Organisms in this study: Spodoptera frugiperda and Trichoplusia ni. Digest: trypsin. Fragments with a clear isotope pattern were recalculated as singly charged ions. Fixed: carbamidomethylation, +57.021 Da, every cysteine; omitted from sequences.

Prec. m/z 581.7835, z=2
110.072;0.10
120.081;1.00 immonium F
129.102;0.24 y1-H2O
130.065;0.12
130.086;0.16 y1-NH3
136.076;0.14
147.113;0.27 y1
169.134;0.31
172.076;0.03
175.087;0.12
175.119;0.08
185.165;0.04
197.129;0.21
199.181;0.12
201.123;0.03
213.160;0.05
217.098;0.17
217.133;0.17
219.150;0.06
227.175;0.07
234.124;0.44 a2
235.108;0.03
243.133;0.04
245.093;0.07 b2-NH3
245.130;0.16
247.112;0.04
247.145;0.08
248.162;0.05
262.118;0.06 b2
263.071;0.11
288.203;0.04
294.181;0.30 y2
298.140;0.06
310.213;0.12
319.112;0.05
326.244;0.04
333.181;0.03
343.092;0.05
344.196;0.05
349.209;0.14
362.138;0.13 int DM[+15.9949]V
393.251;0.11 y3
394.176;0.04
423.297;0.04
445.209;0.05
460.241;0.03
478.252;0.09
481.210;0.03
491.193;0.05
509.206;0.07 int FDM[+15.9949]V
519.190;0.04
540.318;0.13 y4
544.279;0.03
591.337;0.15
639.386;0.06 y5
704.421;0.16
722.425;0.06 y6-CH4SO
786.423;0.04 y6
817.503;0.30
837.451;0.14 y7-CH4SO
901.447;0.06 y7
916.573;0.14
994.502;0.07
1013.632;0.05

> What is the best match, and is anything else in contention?
NFDM[+15.9949]VFVFK (99%)

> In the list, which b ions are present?
b2.

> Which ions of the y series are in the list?
y1, y2, y3, y4, y5, y6 and y7.